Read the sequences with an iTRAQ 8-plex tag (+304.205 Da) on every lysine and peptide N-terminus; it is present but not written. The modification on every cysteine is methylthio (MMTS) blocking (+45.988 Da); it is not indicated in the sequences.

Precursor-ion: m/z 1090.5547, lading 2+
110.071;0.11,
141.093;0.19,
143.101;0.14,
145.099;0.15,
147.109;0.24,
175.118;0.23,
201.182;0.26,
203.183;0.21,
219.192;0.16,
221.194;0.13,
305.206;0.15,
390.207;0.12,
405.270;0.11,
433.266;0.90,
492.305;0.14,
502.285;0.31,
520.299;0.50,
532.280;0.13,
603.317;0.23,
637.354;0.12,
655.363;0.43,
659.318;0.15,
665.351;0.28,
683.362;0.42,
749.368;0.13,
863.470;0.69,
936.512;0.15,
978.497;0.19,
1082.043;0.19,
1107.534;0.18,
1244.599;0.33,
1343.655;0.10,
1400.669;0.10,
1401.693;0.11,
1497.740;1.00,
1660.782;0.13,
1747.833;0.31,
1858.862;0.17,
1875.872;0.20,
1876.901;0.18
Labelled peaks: {"imm. H": 110.071, "y1": 175.118, "y3": 390.207, "a1": 405.270, "b1": 433.266, "a2": 492.305, "b2-H2O": 502.285, "b2": 520.299, "y5": 532.280, "y6": 603.317, "a3": 655.363, "b9++": 659.318, "b3-H2O": 665.351, "b3": 683.362, "y14++": 749.368, "y8": 863.470, "b6": 936.512, "y9": 978.497, "precursor-NH3++": 1082.043, "y10": 1107.534, "y11": 1244.599, "y12": 1343.655, "y13": 1400.669, "y14": 1497.740, "y15": 1660.782, "y16": 1747.833}
Assignment: QSYPGVHEDFIAAASQR - 99%
Monoisotopic mass: 2179.0965 Da | Explained intensity: 76% | Bond coverage: 13 of 16 | Observed mass: 2179.095 Da

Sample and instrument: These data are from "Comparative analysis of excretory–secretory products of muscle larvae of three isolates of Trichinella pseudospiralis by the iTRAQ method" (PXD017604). organism=Trichinella pseudospiralis. Excretory-secretory products of muscle larvae from three geographic isolates of Trichinella pseudospiralis (Russia, USA, Australia) were compared by iTRAQ-based quantitative proteomics. Each isolate was labelled with two iTRAQ channels, and all six were pooled, so every run holds all isolates. Recorded for this sample: material: excretory-secretory products of muscle larvae; time: muscle larva stage; isolates mixed: USA, Australia, Russia (2 channels each). The protease used was trypsin. The measurements were made on Q Exactive.